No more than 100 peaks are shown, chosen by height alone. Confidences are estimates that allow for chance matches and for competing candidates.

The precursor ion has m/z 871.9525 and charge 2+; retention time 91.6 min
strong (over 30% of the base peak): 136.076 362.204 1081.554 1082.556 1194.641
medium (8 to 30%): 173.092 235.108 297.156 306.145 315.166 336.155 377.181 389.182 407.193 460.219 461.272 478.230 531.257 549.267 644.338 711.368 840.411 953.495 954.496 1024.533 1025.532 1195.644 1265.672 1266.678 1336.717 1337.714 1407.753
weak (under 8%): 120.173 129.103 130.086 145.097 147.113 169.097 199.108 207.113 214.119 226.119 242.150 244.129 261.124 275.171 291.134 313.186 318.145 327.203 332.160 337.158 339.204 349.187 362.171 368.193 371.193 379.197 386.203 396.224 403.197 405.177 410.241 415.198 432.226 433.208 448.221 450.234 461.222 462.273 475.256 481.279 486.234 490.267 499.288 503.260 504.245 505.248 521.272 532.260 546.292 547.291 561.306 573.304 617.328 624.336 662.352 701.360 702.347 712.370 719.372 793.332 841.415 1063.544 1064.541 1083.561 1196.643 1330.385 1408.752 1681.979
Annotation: 129.103: y1-H2O, 130.086: y1-NH3, 136.076: immonium Y, 145.097: a2, 147.113: y1, 173.092: b2, 207.113: int AY-CO, 214.119: int AAA, 226.119: int VSG-H2O, 235.108: int AY, 242.150: int ALG, 244.129: int VSG, 275.171: y3, 306.145: int AYA, 313.186: int AALG, 315.166: int VSGA, 318.145: b3-H2O, 327.203: int AAAL, 336.155: b3, 337.158: b3 M+1, 362.204: y4, 371.193: int GALE, 377.181: int AYAA, 379.197: a4, 389.182: b4-H2O, 407.193: b4, 450.234: a5, 460.219: b5-H2O, 461.222: b5-H2O M+1, 461.272: y5, 462.273: y5 M+1, 478.230: b5, 521.272: a6, 531.257: b6-H2O, 532.260: b6-H2O M+1, 549.267: b6, 624.336: y6, 644.338: b7-H2O, 662.352: b7, 701.360: b8-H2O, 711.368: y7, 712.370: y7 M+1, 719.372: b8, 840.411: y8, 841.415: y8 M+1, 953.495: y9, 954.496: y9 M+1, 1024.533: y10, 1025.532: y10 M+1, 1063.544: y11-H2O, 1064.541: y11-H2O M+1, 1081.554: y11, 1082.556: y11 M+1, 1083.561: y11 M+2, 1194.641: y12, 1195.644: y12 M+1, 1196.643: y12 M+2, 1265.672: y13, 1266.678: y13 M+1, 1336.717: y14, 1337.714: y14 M+1, 1407.753: y15, 1408.752: y15 M+1
Candidates, best first:
1) TAYAAALGALESYVSGAK: 0.99
Mods: none
Formula: C78H123N19O26
Calculated monoisotopic mass: 1741.8887 Da
Precursor error: +1.0 ppm
Intensity explained: 86%
Bonds covered: 15 of 17
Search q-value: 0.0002
From protein: Uncharacterized protein (THSYN_15395, A0A2K8U9C6)
Location: 230-247
Species: Candidatus Thiodictyon

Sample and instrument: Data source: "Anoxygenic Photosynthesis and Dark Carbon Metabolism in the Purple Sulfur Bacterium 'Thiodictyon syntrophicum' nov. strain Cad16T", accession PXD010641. Sample organism: Candidatus Thiodictyon syntrophicum str. Cad16. Sample details: strain: Cad16T; genome: GCA_002813775.1; material: cells from in situ dialysis bag culture; medium: autotrophic Pfennig's medium II; setting: Lake Cadagno chemocline, in situ. Digestion enzyme: trypsin. Spectra were recorded on Q Exactive using HCD fragmentation.